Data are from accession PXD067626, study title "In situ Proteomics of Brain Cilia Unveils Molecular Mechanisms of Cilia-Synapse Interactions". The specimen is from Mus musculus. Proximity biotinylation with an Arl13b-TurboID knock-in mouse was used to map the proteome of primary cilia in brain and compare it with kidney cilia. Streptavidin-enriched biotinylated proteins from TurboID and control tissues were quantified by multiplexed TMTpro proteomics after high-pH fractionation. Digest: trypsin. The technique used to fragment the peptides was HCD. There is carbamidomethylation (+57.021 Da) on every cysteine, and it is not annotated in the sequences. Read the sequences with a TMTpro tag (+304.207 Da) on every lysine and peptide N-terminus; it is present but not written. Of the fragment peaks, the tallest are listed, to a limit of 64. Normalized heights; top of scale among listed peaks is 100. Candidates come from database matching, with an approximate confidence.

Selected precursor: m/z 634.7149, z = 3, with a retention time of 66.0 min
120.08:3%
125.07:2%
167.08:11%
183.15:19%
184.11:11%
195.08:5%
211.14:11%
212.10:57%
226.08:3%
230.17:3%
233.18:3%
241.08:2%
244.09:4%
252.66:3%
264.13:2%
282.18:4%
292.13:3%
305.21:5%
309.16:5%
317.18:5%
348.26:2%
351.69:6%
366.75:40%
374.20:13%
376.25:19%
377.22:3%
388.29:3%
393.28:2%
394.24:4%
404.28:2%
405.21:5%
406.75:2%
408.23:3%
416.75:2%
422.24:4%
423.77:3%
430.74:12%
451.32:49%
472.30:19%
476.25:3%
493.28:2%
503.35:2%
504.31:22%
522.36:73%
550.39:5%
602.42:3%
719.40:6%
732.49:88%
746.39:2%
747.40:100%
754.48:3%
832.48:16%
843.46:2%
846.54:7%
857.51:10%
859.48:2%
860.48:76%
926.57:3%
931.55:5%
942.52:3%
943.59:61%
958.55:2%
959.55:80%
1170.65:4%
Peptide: AQENIVPNPLAK (prob. 0.99)
Mods: only the fixed ones; Elemental formula: C73[13C]14H146N18[15N]4O24; Calculated mass: 1901.1231 Da; Error: -0.1 ppm; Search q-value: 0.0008; From protein: Protein OSCP1 (Oscp1, Q8BHW2); Protein positions: 272-283; Taxon: Mus musculus; Measured neutral mass: 1901.123 Da
Annotated peaks: internal-PL-CO 183.15, internal-PN-CO 184.11, internal-PL 211.14, internal-PN 212.10, internal-EN-H2O 226.08, internal-EN 244.09, internal-PLA 282.18, intact tag 305.21, internal-PNP 309.16, a1 348.26, y4²⁺ 366.75, b1 376.25, internal-PNPL 422.24, y5²⁺ 423.77, y1 451.32, y6²⁺ 472.30, internal-PNPLA 493.28, b2 504.31, y2 522.36, a4 719.40, y4 732.49, b4 747.40, a5 832.48, b5-NH3 843.46, y5 846.54, b5 860.48, y6-NH3 926.57, a6 931.55, b6-NH3 942.52, y6 943.59, b6 959.55, b8 1170.65